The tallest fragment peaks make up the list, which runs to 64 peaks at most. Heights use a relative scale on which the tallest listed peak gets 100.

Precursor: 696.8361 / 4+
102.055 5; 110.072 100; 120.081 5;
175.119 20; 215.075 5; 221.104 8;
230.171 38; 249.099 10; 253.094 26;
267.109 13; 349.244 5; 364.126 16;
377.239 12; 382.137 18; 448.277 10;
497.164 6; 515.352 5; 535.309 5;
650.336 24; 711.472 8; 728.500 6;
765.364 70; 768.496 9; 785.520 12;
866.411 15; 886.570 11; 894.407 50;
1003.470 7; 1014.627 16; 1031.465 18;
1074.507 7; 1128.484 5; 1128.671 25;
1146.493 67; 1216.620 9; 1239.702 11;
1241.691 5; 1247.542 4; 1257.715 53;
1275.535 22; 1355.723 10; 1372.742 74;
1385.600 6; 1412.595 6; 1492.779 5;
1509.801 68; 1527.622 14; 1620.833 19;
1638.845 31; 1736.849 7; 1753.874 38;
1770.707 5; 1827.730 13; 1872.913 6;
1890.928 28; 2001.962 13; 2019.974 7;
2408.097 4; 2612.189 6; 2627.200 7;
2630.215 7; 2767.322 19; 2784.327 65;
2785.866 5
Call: [TMT6plex]-FASDDEHDEHDENGATGPVK[TMT6plex]R
Probability correct: 0.99
Modifications: a TMT 6/10/11-plex tag on the N-terminus and a TMT 6/10/11-plex tag on K20
Monoisotopic mass: 2783.3153 Da
Mass error: +0.0 ppm
Backbone bonds with an ion: 18 of 20
Order not fixed by the main ion series: P18-K20
What each peak is: {"102.055": "immonium E", "110.072": "immonium H", "120.081": "immonium F", "175.119": "y1", "230.171": "cleaved tag", "249.099": "int(EH-H2O)", "253.094": "int(HD)", "267.109": "int(EH)", "349.244": "a1", "364.126": "int(DEH-H2O)", "377.239": "b1", "382.137": "int(DEH)", "448.277": "b2", "497.164": "int(DDEH)", "515.352": "y2-NH3", "535.309": "b3", "650.336": "b4", "711.472": "y4-NH3", "728.500": "y4", "765.364": "b5", "768.496": "y5-NH3", "785.520": "y5", "866.411": "a6", "886.570": "y6", "894.407": "b6", "1003.470": "a7", "1014.627": "y8", "1031.465": "b7", "1128.484": "b8-H2O", "1128.671": "y9", "1146.493": "b8", "1239.702": "y10-H2O", "1247.542": "a9", "1257.715": "y10", "1275.535": "b9", "1355.723": "y11-NH3", "1372.742": "y11", "1412.595": "b10", "1492.779": "y12-NH3", "1509.801": "y12", "1527.622": "b11", "1620.833": "y13-H2O", "1638.845": "y13", "1736.849": "y14-NH3", "1753.874": "y14", "1770.707": "b13", "1827.730": "b14", "1872.913": "y15-H2O", "1890.928": "y15", "2001.962": "y16-H2O", "2019.974": "y16", "2408.097": "y20", "2784.327": "p"}

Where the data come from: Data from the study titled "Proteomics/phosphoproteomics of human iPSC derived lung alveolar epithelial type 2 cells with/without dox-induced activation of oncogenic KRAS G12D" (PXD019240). Sample: Homo sapiens. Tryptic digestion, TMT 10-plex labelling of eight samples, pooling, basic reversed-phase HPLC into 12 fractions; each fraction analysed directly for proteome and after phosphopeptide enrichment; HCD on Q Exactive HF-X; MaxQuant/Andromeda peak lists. Experimental condition: strain: iPSC line with NKX2-1 GFP and SFTPC tdTomato reporters; material: iPSC-derived alveolar epithelial type 2 cells; genotype: doxycycline-inducible KRAS G12D in AAVS1; extract: whole proteome; tmt mix: doxycycline vs vehicle. Proteins were cut into peptides with trypsin. Instrument for these spectra: Q Exactive HF-X. Charge deconvolution was applied to those fragments whose charge was readable.